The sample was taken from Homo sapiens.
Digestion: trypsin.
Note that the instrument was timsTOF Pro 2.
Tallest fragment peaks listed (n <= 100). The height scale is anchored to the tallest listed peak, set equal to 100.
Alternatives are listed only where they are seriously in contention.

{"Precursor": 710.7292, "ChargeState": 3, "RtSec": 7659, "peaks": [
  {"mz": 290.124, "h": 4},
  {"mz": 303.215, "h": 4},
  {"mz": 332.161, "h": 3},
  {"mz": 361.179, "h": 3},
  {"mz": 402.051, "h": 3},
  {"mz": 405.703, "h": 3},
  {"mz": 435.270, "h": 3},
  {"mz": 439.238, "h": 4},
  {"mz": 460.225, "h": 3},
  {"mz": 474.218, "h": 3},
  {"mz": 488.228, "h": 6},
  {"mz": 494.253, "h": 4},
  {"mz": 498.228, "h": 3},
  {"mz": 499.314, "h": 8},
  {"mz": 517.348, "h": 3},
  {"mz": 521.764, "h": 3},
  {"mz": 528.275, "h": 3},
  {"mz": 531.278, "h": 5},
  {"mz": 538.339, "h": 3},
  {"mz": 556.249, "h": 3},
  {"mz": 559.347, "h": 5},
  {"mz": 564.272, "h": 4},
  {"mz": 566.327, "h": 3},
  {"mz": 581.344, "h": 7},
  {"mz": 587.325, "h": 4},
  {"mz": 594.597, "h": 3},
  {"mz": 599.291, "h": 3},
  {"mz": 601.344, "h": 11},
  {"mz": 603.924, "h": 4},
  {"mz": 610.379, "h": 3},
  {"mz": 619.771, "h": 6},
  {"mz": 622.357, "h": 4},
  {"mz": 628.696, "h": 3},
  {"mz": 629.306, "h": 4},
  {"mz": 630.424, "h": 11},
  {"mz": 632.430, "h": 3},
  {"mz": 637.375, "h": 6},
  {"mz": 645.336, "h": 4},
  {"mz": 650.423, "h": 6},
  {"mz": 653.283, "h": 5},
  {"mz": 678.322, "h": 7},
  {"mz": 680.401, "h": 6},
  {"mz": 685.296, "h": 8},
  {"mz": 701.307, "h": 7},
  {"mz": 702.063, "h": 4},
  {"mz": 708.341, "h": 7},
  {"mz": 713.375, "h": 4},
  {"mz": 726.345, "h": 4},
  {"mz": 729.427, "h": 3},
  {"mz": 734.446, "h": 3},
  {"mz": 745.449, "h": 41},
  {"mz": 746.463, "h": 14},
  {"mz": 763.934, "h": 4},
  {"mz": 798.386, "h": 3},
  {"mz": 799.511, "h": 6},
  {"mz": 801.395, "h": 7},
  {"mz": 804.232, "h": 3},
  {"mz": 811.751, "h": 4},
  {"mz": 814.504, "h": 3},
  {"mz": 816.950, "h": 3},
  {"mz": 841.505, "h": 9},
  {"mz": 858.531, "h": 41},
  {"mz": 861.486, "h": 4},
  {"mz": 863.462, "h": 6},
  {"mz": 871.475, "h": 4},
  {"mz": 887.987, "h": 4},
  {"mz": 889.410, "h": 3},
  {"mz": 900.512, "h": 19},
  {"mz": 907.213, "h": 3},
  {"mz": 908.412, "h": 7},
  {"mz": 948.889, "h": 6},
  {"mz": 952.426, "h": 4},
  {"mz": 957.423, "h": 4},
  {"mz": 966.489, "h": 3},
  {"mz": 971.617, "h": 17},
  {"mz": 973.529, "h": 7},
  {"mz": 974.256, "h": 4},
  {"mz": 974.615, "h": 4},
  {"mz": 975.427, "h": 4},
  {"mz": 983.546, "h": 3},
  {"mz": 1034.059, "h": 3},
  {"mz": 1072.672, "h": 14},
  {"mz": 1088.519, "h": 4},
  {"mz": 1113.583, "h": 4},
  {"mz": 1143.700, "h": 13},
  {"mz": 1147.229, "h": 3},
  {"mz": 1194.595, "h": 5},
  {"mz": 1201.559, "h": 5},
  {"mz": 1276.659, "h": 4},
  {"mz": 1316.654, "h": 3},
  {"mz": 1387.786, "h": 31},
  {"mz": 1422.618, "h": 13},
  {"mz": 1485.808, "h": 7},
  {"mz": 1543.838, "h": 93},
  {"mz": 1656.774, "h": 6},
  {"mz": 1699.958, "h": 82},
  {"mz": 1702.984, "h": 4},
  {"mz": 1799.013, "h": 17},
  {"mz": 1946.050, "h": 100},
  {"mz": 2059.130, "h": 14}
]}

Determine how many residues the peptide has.
Its length is 19 residues.

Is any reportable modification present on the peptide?
Yes, namely oxidation on M3 and formylation on K5.

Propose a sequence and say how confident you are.
1) AIM(ox)VK(fo)GVDEATIIDILTKR 0.90

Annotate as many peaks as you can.
303.215 y2, 332.161 b3, 494.253 b9^2, 517.348 y4, 587.325 b5, 630.424 y5, 745.449 y6, 763.934 y14-17^2, 841.505 y7-17, 858.531 y7, 971.617 y8, 973.529 y17^2, 1072.672 y9, 1143.700 y10, 1387.786 y12, 1543.838 y14, 1699.958 y15, 1799.013 y16, 1946.050 y17, 2059.130 y18